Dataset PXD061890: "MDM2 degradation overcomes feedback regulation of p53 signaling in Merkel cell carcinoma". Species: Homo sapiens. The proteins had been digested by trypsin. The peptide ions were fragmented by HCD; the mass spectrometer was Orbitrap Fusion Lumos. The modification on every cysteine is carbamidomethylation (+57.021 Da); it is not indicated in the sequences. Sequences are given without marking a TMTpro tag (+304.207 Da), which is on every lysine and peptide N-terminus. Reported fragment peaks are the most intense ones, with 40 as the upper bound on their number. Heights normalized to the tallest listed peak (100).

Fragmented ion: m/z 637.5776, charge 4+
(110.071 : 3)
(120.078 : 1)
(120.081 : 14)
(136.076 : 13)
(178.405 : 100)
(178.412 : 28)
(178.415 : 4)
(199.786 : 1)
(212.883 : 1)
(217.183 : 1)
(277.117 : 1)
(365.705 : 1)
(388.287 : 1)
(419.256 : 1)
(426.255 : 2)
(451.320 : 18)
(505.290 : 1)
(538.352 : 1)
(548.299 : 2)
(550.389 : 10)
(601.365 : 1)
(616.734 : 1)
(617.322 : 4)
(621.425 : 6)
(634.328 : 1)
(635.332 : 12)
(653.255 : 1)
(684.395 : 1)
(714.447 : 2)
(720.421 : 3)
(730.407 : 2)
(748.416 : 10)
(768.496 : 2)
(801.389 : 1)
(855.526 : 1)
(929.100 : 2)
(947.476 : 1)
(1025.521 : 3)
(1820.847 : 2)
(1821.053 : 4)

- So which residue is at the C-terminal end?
  Residue: lysine (K).

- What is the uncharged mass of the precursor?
  A neutral mass of 2546.281 Da follows from (m/z − 1.00728) × 4.

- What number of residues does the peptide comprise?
  18 residues.

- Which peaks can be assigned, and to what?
  m/z 451.320: y1
m/z 550.389: y2
m/z 621.425: y3
m/z 768.496: y4
m/z 855.526: y5
m/z 419.256: b2
m/z 548.299: b3
m/z 635.332: b4
m/z 748.416: b5
m/z 1025.521: b8
m/z 617.322: b4-18
m/z 730.407: b5-18
m/z 720.421: a5
m/z 120.081: imm F
m/z 136.076: imm Y

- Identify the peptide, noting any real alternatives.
  GGESIYGGFFEDESFAVK, probability 99%

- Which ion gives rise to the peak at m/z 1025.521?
  Identity of m/z 1025.521: b8 - the first 8 residues (GGESIYGG), charge 1+.

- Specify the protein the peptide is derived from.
  Peptidyl-prolyl cis-trans isomerase G (PPIG, Q13427), residues 86 to 103.

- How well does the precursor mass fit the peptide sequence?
  Error in ppm: -0.5 (calculated m/z 637.5779).